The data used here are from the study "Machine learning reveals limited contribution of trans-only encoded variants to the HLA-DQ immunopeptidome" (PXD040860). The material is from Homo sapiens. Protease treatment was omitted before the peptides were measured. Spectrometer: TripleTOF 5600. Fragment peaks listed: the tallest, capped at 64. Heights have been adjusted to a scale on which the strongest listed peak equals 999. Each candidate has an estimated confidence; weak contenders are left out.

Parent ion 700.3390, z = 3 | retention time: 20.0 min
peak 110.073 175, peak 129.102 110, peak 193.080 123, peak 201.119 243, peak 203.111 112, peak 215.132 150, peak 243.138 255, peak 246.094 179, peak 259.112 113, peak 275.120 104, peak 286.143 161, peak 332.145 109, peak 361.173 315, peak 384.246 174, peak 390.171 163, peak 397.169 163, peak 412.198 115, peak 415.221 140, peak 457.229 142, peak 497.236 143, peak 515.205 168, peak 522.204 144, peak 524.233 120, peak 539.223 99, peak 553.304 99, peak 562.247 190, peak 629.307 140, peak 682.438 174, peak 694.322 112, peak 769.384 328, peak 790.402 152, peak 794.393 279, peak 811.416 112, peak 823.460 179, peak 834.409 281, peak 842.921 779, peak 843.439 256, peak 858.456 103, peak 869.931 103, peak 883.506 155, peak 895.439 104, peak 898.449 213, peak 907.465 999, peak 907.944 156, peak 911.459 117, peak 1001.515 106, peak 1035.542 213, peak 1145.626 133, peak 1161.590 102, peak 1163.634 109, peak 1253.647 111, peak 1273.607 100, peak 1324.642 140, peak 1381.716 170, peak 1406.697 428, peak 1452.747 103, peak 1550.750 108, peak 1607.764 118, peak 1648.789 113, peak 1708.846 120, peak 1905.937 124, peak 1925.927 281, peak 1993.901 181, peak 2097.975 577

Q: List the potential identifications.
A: {"GDLEFMNEQKLNRYPASS": 0.99}

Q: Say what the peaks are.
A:
  193.080 y2
  243.138 internal LE
  246.094 internal MN
  286.143 b3
  361.173 y4
  397.169 b4-H2O
  522.204 internal EFMN
  524.233 y5
  562.247 b5
  694.322 precursor-H2O+++
  769.384 y13++
  794.393 y7
  834.409 y14-NH3++
  842.921 y14++
  869.931 b14++
  898.449 y15-H2O++
  907.465 y8
  1035.542 y9
  1145.626 y10-H2O
  1163.634 y10
  1406.697 y12
  1993.901 b17